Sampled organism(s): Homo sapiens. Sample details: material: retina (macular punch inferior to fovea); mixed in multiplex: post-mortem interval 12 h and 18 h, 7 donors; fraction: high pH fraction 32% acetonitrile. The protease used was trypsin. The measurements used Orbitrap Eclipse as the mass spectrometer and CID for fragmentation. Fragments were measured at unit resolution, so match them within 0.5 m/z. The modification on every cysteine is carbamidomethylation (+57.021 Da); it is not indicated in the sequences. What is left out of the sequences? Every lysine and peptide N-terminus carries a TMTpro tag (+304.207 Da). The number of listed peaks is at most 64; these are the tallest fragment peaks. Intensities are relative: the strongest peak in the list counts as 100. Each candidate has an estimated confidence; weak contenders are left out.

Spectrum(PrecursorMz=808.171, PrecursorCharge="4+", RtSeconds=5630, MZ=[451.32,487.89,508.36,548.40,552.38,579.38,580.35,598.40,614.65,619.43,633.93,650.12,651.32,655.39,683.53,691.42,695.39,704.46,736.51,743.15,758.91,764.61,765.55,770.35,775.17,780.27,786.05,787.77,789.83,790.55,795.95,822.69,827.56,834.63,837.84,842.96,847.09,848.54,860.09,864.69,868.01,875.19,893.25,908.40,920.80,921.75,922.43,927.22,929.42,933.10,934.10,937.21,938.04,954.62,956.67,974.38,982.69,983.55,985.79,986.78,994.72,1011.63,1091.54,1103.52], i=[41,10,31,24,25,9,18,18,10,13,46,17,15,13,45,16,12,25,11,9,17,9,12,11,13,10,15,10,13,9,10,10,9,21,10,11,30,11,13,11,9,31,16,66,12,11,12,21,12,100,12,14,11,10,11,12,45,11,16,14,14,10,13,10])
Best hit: LYFVM[+15.9949]EYVN[+0.9840]GGDLMYHIQQVGK, fair or LYFVM[+15.9949]EYVNGGDLMYHIQQ[+0.9840]VGK, speculative
Protein: Protein kinase C alpha type (PRKCA, P17252) | Protein positions: 413-434 | Precursor neutral mass: 3228.655 Da
Assigned peaks for the leading candidate:
| m/z | ion |
|---|---|
| 451.32 | y1 |
| 508.36 | y2 |
| 633.93 | b7(2+) |
| 683.53 | b8(2+) |
| 827.56 | b4 |
| 847.09 | y12(2+) |
| 875.19 | y13(2+) |
| 933.10 | y14(2+) |
| 982.69 | y15(2+) |
| 1103.52 | b6 |